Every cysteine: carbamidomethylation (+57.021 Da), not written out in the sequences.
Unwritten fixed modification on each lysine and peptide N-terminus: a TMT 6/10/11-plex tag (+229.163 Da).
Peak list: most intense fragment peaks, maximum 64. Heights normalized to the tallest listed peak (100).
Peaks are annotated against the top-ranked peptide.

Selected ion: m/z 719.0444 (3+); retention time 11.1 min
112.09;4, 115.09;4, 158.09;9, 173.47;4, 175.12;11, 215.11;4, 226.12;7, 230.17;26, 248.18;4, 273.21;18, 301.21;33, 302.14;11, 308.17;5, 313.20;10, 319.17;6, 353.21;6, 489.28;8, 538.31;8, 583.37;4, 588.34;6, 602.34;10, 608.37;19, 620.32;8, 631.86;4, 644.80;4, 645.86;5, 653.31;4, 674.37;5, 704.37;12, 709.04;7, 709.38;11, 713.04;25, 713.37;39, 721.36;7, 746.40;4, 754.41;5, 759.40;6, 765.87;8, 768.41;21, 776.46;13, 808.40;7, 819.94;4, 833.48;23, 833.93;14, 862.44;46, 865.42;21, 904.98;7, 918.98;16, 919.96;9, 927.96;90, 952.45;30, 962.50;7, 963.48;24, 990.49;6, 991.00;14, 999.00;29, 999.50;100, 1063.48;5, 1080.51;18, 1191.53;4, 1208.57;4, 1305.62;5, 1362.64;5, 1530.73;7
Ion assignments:
* 112.09 = immonium R-NH3
* 158.09 = y1-NH3
* 175.12 = y1
* 215.11 = y2-NH3
* 226.12 = int PQ
* 230.17 = intact tag
* 273.21 = a1
* 301.21 = b1
* 302.14 = y3-NH3
* 313.20 = b4++
* 319.17 = y3
* 353.21 = b5-NH3++
* 489.28 = y5
* 538.31 = b9++
* 602.34 = b10++
* 608.37 = b4-NH3
* 620.32 = y6
* 644.80 = y13-NH3++
* 645.86 = b11++
* 653.31 = y13++
* 674.37 = b12++
* 709.38 = b13-NH3++
* 713.04 = precursor-H2O+++
* 713.37 = precursor-NH3+++
* 721.36 = y7
* 759.40 = b14-H2O++
* 765.87 = y16++
* 768.41 = b14++
* 776.46 = b6-NH3
* 808.40 = y8
* 833.48 = b7-NH3
* 833.93 = b15++
* 862.44 = b16++
* 865.42 = y9
* 918.98 = b17++
* 927.96 = y19++
* 952.45 = y10
* 962.50 = b18++
* 1063.48 = y11-NH3
* 1080.51 = y11
* 1191.53 = y12-NH3
* 1208.57 = y12
* 1305.62 = y13
* 1362.64 = y14
* 1530.73 = y16
Likeliest peptide: APARPAGPQQSGSTMGLSGR (prob. 99%)
Molecular formula: C86[13C]4H152N29[15N]O29S
Monoisotopic mass: 2154.1167 Da
Mass error: -2.5 ppm
Intensity explained: 72%
Protein: LsmAD domain-containing protein (CTHT_0015730, G0S224)
Position in protein: 620-639
Species: Chaetomium thermophilum
Precursor neutral mass: 2154.111 Da

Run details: Sample organism: Thermochaetoides thermophila. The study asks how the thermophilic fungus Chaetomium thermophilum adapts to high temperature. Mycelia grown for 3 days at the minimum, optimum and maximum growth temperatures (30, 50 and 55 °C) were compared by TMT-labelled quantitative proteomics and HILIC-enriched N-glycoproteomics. The sample was digested using trypsin. Instrument used: Q Exactive Plus. Fragmentation used: HCD.